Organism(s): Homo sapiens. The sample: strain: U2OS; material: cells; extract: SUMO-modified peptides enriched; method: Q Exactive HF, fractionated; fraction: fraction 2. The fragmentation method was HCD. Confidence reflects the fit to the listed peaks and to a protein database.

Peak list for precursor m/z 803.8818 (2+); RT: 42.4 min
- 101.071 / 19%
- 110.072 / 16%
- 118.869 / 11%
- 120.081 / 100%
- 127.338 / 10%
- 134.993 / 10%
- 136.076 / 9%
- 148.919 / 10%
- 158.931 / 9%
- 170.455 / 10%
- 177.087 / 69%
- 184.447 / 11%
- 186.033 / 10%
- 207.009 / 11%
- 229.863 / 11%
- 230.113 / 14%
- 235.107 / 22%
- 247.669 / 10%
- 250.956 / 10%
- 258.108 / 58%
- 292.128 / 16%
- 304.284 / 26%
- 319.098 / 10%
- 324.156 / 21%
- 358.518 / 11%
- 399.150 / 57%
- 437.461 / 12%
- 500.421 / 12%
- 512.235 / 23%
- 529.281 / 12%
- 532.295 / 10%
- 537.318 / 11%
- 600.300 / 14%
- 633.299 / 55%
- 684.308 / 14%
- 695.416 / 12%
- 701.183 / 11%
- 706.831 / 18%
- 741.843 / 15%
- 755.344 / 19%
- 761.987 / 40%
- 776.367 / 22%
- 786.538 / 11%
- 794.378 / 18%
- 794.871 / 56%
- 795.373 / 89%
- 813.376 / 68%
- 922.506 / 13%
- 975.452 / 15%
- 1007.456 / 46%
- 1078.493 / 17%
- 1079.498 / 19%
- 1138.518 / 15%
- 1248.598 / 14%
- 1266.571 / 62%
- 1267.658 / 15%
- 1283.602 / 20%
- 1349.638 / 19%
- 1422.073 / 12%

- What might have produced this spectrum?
  1) QETGIAGHPTYQFSA [0.99]

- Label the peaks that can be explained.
  - 120.081: F immonium
- 795.373: parent-H2O++ iso1
- 177.087: y2
- 813.376: y7
- 1266.571: b12-NH3
- 258.108: b2
- 399.150: b4-NH3
- 794.871: parent-H2O++
- 633.299: b12-H2O++
- 1007.456: y9
- 512.235: b5-NH3
- 776.367: b8-H2O
- 235.107: int FS
- 324.156: y3
- 1283.602: b12
- 1079.498: y10 iso1
- 101.071: a1
- 1349.638: y13
- 706.831: b13-H2O++
- 794.378: b8
- 1078.493: y10
- 292.128: int YQ
- 110.072: H immonium
- 1138.518: b11-NH3
- 975.452: b10-NH3
- 600.300: b6
- 230.113: a2
- 1248.598: y12
- 136.076: Y immonium

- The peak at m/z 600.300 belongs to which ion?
  Assignment for m/z 600.300: b6, i.e. the first 6 residues (QETGIA), charge 1+.

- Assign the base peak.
  The peak at m/z 120.081 comes from F immonium, that is, the immonium ion of phenylalanine.

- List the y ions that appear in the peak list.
  y2, y3, y7, y9, y10, y12 and y13.

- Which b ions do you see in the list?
  b2, b6, b8 and b12.